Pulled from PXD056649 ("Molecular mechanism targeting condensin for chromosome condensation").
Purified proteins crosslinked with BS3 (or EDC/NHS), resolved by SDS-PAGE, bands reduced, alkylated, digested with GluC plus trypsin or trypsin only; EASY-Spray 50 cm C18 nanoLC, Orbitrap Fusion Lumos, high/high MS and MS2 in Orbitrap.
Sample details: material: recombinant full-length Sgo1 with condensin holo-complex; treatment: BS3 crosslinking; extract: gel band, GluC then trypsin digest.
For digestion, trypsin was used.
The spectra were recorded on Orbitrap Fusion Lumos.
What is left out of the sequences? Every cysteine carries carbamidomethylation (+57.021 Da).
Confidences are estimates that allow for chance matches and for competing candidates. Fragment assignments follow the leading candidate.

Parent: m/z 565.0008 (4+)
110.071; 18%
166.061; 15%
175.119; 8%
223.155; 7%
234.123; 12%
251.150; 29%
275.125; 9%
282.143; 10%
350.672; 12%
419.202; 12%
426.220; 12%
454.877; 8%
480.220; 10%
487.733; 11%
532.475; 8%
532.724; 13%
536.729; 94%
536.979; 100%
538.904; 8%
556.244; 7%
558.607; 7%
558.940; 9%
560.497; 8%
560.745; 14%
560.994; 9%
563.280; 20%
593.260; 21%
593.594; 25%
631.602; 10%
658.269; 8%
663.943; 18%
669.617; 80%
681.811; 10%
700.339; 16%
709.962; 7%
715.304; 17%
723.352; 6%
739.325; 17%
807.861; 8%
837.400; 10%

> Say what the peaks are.
175.119 y_1+ +R, 426.220 y_3+ +HN, 563.280 y_4+ +H, 282.143 y_4++, 700.339 y_5+ +H, 350.672 y_5++, 837.400 y_6+ +H, 419.202 y_6++, 487.733 y_7++ +H, 681.811 y_10++ +NHH, 454.877 y_10+++, 739.325 y_11++ +D, 807.861 y_12++ +H, 538.904 y_12+++, 593.260 y_13+++ +Y, 631.602 y_14+++ +D, 669.617 y_15+++ +N, 715.304 y_16+++ +H, 536.729 y_16++++, 251.150 b_2+ +IH, 480.220 b_4+ +ND, 223.155 a_2+, 560.497 parent-H2O++++, 560.745 parent-NH3++++, 275.125 internal HH, 110.071 immonium H, 536.979 y_16++++ M+1, 560.994 parent-NH3++++ M+1, 593.594 y_13+++ M+1

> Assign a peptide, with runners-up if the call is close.
1. IHNDYHDNHHHHHHHNR | very high